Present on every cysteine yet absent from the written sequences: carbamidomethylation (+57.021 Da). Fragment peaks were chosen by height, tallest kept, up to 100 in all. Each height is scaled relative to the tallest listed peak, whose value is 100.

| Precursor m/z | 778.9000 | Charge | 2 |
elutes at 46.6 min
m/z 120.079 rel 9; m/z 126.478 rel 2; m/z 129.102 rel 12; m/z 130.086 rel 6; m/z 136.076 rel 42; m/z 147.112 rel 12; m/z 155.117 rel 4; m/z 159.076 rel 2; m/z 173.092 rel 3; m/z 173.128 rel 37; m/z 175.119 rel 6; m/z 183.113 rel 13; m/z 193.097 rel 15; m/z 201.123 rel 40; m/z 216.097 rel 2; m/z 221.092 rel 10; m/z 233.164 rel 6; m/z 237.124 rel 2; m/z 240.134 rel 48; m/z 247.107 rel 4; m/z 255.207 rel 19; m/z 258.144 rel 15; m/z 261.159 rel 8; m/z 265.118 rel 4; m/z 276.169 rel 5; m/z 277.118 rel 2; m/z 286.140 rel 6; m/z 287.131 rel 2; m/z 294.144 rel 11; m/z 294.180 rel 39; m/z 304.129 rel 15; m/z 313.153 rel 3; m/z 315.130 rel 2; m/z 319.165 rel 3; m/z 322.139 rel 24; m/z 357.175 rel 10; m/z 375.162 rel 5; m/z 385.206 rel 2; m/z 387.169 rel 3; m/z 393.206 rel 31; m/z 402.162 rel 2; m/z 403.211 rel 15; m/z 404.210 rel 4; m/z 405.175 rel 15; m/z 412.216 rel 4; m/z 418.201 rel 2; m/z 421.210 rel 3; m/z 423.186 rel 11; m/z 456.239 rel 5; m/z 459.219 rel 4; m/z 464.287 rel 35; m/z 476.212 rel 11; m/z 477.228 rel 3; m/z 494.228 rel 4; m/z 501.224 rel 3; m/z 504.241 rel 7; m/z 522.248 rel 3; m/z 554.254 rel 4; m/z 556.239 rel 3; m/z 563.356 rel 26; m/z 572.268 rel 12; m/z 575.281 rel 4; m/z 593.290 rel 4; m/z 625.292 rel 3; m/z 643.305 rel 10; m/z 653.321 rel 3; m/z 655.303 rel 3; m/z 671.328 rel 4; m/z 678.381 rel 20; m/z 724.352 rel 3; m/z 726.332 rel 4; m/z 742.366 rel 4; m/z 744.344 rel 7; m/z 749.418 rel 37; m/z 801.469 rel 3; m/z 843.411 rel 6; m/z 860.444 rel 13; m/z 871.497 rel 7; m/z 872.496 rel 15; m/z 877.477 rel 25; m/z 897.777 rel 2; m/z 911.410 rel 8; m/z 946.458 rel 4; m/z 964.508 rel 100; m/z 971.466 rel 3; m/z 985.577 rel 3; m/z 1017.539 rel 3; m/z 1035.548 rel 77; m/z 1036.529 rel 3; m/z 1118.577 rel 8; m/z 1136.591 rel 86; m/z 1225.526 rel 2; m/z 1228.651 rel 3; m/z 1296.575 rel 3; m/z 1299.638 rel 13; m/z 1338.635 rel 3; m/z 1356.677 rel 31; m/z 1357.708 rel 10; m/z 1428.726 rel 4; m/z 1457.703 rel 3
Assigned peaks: 147.112 = y1 +K, 294.180 = y2 +F, 464.287 = y4 +AV, 563.356 = y5 +V, 678.381 = y6 +D, 749.418 = y7 +A, 877.477 = y8 +Q, 964.508 = y9 +S, 1035.548 = y10 +A, 1136.591 = y11 +T, 1356.677 = y13 +GY, 201.123 = b2 +VT, 258.144 = b3 +G, 421.210 = b4 +Y, 522.248 = b5 +T, 593.290 = b6 +A, 129.102 = y1-H2O, 130.086 = y1-NH3, 276.169 = y2-H2O, 860.444 = y8-NH3, 1017.539 = y10-H2O, 1118.577 = y11-H2O, 183.113 = b2-H2O, 240.134 = b3-H2O, 504.241 = b5-H2O, 575.281 = b6-H2O, 173.128 = a2, 159.076 = TG internal, 173.092 = TA internal, 193.097 = GY-CO internal, 216.097 = SQ internal, 221.092 = GY internal, 237.124 = YT-CO internal, 247.107 = YT-H2O internal, 265.118 = YT internal, 286.140 = ADV internal, 304.129 = TGY-H2O internal, 315.130 = QAD internal, 322.139 = TGY internal, 357.175 = ADVA internal, 385.206 = DVAV internal, 402.162 = SQAD internal, 423.186 = TGYT internal, 120.079 = imm. F, 136.076 = imm. Y
Interpretation: VTGYTASQADVAVFK (prob. 99%)
PTMs: none
Chemical formula: C70H109N17O23
Theoretical neutral mass: 1555.7882 Da
Precursor mass error: -1.8 ppm
Bonds covered: 12 of 14
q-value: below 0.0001
Protein's organism: Sordaria macrospora
Neutral mass: 1555.785 Da
Cleavage: one end was not made by the enzyme

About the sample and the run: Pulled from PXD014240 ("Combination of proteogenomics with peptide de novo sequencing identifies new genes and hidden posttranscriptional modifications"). Species of origin: Sordaria macrospora. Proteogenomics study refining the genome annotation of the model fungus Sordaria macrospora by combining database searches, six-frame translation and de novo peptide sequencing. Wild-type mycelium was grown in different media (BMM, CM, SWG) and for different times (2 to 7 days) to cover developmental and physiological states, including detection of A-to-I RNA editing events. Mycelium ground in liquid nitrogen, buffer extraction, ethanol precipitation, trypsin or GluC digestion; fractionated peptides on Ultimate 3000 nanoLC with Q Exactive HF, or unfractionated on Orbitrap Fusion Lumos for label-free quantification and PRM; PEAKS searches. The sample: strain: R19027 (wild type); genotype: wild type; genome: PRJNA391581; material: mycelium; time: 7 days; medium: BMM liquid medium; method: trypsin digestion, pH 8. Digest: trypsin.